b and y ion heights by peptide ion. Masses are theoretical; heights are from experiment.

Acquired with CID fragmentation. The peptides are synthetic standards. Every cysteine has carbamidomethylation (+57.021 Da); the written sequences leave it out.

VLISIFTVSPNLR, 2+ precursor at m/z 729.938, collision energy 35
(213.16,1.4) "b2";
(288.20,2.8) "y2";
(326.24,7.0) "b3";
(343.20,2.8) "y6^2";
(402.25,4.2) "y3";
(413.28,7.0) "b4";
(467.26,5.6) "y8^2";
(499.30,71.8) "y4";
(523.80,2.8) "y9^2";
(526.36,14.1) "b5";
(567.32,4.2) "y10^2";
(586.33,100.0) "y5";
(623.86,15.5) "y11^2";
(673.43,35.2) "b6";
(680.40,9.9) "y12^2";
(685.40,47.9) "y6";
(774.48,9.9) "b7";
(786.45,21.1) "y7";
(873.54,22.5) "b8";
(933.52,49.3) "y8";
(960.58,18.3) "b9";
(1046.60,7.0) "y9";
(1057.63,1.4) "b10";
(1133.63,16.9) "y10";
(1171.67,5.6) "b11";
(1246.72,1.4) "y11";
(1284.76,4.2) "b12"

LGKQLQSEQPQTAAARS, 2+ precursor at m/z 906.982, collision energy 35
(299.21,2.0) "b3";
(333.19,3.0) "y3";
(404.23,6.0) "y4";
(427.27,6.0) "b4";
(475.26,2.0) "y5";
(506.77,2.0) "b9^2";
(529.76,2.0) "y10^2";
(540.35,9.0) "b5";
(555.30,3.0) "b10^2";
(573.28,3.0) "y11^2";
(576.31,5.0) "y6";
(637.31,3.0) "y12^2";
(668.41,6.0) "b6";
(669.85,1.0) "b12^2";
(704.37,10.0) "y7";
(705.37,5.0) "b13^2";
(740.89,2.0) "b14^2";
(755.44,6.0) "b7";
(757.88,3.0) "y14^2";
(776.41,2.0) "b15^2";
(801.42,100.0) "y8";
(821.93,10.0) "y15^2";
(850.44,6.0) "y16^2";
(854.46,15.0) "b16^2";
(884.48,7.0) "b8";
(929.48,16.0) "y9";
(1012.54,20.0) "b9";
(1058.52,9.0) "y10";
(1145.55,19.0) "y11";
(1237.65,2.0) "b11";
(1273.61,18.0) "y12";
(1338.70,2.0) "b12";
(1386.70,7.0) "y13";
(1409.74,3.0) "b13";
(1480.78,3.0) "b14";
(1514.76,3.0) "y14"

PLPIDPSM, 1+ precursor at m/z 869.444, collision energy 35
(308.20,2.0) "b3";
(334.14,9.0) "y3";
(421.28,4.0) "b4";
(449.17,10.0) "y4";
(536.31,59.0) "b5";
(633.36,2.0) "b6";
(659.31,100.0) "y6";
(720.39,7.0) "b7";
(772.39,2.0) "y7"

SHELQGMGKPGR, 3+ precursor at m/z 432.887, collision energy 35
(175.12,3.0) "y1";
(225.10,34.0) "b2";
(257.66,2.0) "y5^2";
(323.18,2.0) "y6^2";
(329.19,35.0) "y3";
(351.69,6.0) "y7^2";
(354.14,9.0) "b3";
(392.18,2.0) "b7^2";
(415.72,20.0) "y8^2";
(420.69,23.0) "b8^2";
(457.29,3.0) "y4";
(467.22,4.0) "b4";
(472.26,25.0) "y9^2";
(484.73,3.0) "b9^2";
(514.31,19.0) "y5";
(536.78,100.0) "y10^2";
(595.28,3.0) "b5";
(605.31,2.0) "y11^2";
(645.35,2.0) "y6";
(652.30,8.0) "b6";
(702.37,7.0) "y7";
(783.35,5.0) "b7";
(840.37,4.0) "b8"

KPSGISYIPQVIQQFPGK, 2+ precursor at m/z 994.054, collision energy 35
(301.19,8.0) "y3";
(370.21,1.0) "b4";
(448.26,6.0) "y4";
(483.29,5.0) "b5";
(570.32,4.0) "b6";
(576.31,3.0) "y5";
(585.83,1.0) "b11^2";
(704.37,6.0) "y6";
(733.39,9.0) "b7";
(752.91,1.0) "y13^2";
(770.43,2.0) "b14^2";
(809.45,2.0) "y14^2";
(817.46,9.0) "y7";
(843.96,3.0) "b15^2";
(846.47,61.0) "b8";
(881.48,1.0) "y16^2";
(892.49,1.0) "b16^2";
(916.53,4.0) "y8";
(921.00,2.0) "b17^2";
(930.01,5.0) "y17^2";
(943.52,2.0) "b9";
(1044.58,2.0) "y9";
(1071.58,3.0) "b10";
(1141.64,100.0) "y10";
(1170.65,8.0) "b11";
(1254.72,15.0) "y11";
(1283.74,14.0) "b12";
(1411.79,6.0) "b13";
(1417.78,6.0) "y12";
(1504.82,15.0) "y13";
(1539.85,8.0) "b14";
(1617.90,2.0) "y14";
(1674.92,4.0) "y15";
(1686.92,26.0) "b15";
(1761.95,4.0) "y16"

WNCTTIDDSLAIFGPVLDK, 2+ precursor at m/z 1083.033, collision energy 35
(375.22,3.0) "y3";
(461.16,3.0) "b3";
(562.21,2.0) "b4";
(571.34,7.0) "y5";
(628.37,49.0) "y6";
(663.26,2.0) "b5";
(775.43,100.0) "y7";
(776.34,34.0) "b6";
(802.43,2.0) "y15^2";
(888.52,42.0) "y8";
(891.37,6.0) "b7";
(932.97,12.0) "y17^2";
(959.56,34.0) "y9";
(989.99,3.0) "y18^2";
(1006.39,9.0) "b8";
(1072.64,7.0) "y10";
(1159.67,18.0) "y11";
(1206.51,5.0) "b10";
(1274.70,22.0) "y12";
(1277.55,12.0) "b11";
(1389.73,54.0) "y13";
(1390.63,48.0) "b12";
(1502.81,21.0) "y14";
(1537.70,11.0) "b13";
(1594.72,6.0) "b14";
(1603.86,12.0) "y15";
(1704.91,8.0) "y16";
(1790.84,5.0) "b16";
(1864.94,2.0) "y17";
(1903.93,14.0) "b17"

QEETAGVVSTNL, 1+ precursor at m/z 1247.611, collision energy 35
(387.15,3.2) "b3";
(434.22,3.2) "y4";
(488.20,3.2) "b4";
(533.29,14.3) "y5";
(559.24,6.3) "b5";
(616.26,4.8) "b6";
(632.36,3.2) "y6";
(689.38,27.0) "y7";
(715.33,49.2) "b7";
(760.42,17.5) "y8";
(814.39,100.0) "b8";
(861.47,19.0) "y9";
(901.43,25.4) "b9";
(990.51,17.5) "y10";
(1002.47,30.2) "b10";
(1116.52,55.6) "b11";
(1119.55,3.2) "y11"